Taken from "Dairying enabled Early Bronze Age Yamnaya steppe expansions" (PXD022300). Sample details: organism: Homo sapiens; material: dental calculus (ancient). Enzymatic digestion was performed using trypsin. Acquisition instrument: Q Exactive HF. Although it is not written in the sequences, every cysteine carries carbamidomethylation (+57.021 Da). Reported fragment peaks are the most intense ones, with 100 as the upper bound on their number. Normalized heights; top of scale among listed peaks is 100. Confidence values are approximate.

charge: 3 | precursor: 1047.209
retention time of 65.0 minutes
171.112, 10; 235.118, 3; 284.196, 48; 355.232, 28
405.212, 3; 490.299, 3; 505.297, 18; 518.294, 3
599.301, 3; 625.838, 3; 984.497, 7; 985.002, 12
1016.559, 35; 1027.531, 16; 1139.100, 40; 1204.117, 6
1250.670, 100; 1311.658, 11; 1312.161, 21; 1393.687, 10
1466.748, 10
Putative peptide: GILAYSEEPLVSSDIVTDPHPSIVDSGLTK
Reliability: highly likely
Alternatives: none found
PTMs: none
Chemical formula: C139H223N33O49
Monoisotopic mass: 3138.5972 Da
Explained intensity: 91%
Bonds covered: 10 of 29
Measured neutral mass: 3138.605 Da
Peak annotations:
1250.670	y(12)
284.196	b(3)
1139.100	y(22) 2+
1016.559	y(10)
355.232	b(4)
1312.161	y(25) 2+ M+1
505.297	y(5)
985.002	y(19) 2+ M+1
1311.658	y(25) 2+
1466.748	y(14)
171.112	b(2)
984.497	y(19) 2+
625.838	y(12) 2+
235.118	internal PH
599.301	internal PLVSSD
490.299	a(5)
518.294	b(5)